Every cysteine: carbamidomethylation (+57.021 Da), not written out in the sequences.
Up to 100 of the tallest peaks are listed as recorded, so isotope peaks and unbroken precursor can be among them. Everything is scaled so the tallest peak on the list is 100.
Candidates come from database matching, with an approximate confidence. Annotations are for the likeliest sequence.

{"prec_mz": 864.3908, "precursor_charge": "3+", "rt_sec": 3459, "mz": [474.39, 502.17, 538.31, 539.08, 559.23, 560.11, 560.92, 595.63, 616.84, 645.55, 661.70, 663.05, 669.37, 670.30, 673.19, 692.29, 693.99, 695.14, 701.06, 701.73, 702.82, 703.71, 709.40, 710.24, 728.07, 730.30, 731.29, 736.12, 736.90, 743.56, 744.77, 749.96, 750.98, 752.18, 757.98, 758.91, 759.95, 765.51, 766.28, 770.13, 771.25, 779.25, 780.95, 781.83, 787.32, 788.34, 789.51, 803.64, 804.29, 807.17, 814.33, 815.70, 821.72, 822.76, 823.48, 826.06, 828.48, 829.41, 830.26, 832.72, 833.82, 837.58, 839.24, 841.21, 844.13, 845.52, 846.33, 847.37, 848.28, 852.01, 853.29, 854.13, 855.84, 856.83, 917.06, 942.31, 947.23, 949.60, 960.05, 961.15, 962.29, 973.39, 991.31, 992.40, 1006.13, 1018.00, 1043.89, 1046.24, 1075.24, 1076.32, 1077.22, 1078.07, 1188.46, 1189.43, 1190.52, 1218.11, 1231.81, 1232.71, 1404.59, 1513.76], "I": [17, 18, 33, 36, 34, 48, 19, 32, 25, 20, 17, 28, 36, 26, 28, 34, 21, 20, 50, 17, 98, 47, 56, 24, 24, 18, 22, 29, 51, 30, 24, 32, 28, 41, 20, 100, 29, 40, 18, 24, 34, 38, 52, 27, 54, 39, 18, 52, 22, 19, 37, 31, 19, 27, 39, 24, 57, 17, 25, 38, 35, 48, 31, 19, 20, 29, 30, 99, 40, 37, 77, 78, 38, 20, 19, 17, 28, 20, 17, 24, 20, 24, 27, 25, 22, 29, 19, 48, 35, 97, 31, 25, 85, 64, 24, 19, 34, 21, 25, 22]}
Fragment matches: [(502.17, "y4"), (559.23, "y5 +G"), (673.19, "y6 +N"), (730.30, "y7 +G"), (787.32, "y8 +G"), (947.23, "y9 +C"), (1076.32, "y10 +E"), (616.84, "y12(2+) +GV"), (645.55, "y13(2+) +G"), (758.91, "y15(2+) +IN"), (815.70, "y16(2+) +I"), (1075.24, "b10"), (1188.46, "b11 +I"), (822.76, "b16(2+)"), (960.05, "b19(2+) +CGG"), (770.13, "y8-NH3"), (830.26, "b8-H2O"), (474.39, "y9(2+) or b5"), (1077.22, "y10 iso1"), (1189.43, "b11 iso1")]
Sequence: VPGYGLCTNIINGGVECGGNGPDDR
Est. probability: 0.99
Other possibilities: none close
Modifications: only the fixed ones
Molecular formula: C106H167N33O39S2
Calculated monoisotopic mass: 2590.1540 Da
Error: -1.3 ppm
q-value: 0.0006
Stretches of unproven order: V1-N9, G14-V15, P22-R25

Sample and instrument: The proteins were cleaved with trypsin. Peptides were fragmented with CID. Low-resolution MS/MS; allow 0.5 m/z on fragment masses.